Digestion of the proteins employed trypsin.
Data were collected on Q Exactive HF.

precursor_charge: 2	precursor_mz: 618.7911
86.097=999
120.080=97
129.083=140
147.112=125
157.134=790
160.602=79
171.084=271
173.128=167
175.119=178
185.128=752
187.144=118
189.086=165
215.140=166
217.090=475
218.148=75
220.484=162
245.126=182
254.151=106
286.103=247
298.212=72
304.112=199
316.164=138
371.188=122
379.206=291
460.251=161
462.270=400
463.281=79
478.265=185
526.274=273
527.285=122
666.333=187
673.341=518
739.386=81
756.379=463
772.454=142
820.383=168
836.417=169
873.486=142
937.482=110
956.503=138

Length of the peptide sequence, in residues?
The peptide is 10 residues long.

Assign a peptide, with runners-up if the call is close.
TDSLM[Oxidation]FFGFR
Match confidence: 98%
Alternatives: none in contention

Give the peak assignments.
y(1) +R 175.12
y(3) +GF 379.21
y(4) +F 526.27
y(5) +F 673.34
y(6) +M[Oxidation] 820.38
b(3) +TDS 304.11
y(6)-CH4SO 756.38
b(3)-H2O 286.10
a(2) 189.09
imm(L/I) 86.10
imm(F) 120.08

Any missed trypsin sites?
Zero missed sites.

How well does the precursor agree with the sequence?
The calculated value is m/z 618.7895, and the resulting error is +2.5 ppm.

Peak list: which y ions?
y1, y3, y4, y5 and y6.

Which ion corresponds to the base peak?
The peak at m/z 86.097 is imm(L/I): the immonium ion of leucine or isoleucine.